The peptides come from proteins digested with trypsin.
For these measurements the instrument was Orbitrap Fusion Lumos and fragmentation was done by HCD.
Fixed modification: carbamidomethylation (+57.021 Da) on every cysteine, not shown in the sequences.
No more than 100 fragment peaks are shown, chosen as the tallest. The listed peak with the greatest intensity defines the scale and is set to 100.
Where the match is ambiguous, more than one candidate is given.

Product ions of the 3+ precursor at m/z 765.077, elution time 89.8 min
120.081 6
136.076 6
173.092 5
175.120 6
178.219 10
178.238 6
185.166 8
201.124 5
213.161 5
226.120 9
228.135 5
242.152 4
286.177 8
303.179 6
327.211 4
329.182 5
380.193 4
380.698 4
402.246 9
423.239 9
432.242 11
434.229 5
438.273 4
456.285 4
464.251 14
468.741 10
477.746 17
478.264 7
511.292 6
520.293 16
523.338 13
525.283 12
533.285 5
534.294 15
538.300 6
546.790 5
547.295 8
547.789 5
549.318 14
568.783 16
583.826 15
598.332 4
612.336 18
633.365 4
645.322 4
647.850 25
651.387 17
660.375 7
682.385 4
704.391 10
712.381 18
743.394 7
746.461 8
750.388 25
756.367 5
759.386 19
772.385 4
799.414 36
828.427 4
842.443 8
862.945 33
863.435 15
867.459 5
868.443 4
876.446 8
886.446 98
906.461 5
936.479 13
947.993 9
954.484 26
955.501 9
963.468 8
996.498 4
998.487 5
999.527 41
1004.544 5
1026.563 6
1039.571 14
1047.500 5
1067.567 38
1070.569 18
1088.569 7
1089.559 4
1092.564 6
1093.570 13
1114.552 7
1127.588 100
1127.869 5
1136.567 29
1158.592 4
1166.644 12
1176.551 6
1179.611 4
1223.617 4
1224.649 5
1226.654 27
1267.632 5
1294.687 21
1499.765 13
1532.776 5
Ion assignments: y1 175.120 | y2 303.179 | y3 402.246 | y4 549.318 | y5 712.381 | y6 799.414 | y7 886.446 | y8 999.527 | y9 1070.569 | y10 1127.588 | y11 1226.654 | b3 327.211 | b5 523.338 | b8 867.459 | b8²⁺ 434.229 | b9 954.484 | b9²⁺ 477.746 | b10 1067.567 | b10²⁺ 534.294 | b11 1166.644 | b11²⁺ 583.826 | b12²⁺ 612.336 | b13 1294.687 | b13²⁺ 647.850 | b14²⁺ 704.391 | y7-H2O 868.443 | y15-H2O²⁺ 828.427 | b9-H2O 936.479 | b9-H2O²⁺ 468.741 | b10-H2O²⁺ 525.283 | a10 1039.571 | precursor-NH3³⁺ 759.386 | internal-IV-CO 185.166 | internal-SI 201.124 | internal-IV 213.161 | internal-VQ 228.135 | internal-GAI 242.152 | internal-GAIS 329.182 | imm F 120.081 | imm Y 136.076
First choice: LGRPVPSCSIVGAISSYFVQR
Conf.: high, 99%
Next best: none
PTMs: only the fixed ones; Calculated mass: 2292.2049 Da; Intensity explained: 60%; Neutral mass: 2292.209 Da; Order taken from the database: L1-R3, P4-V5, P6-C8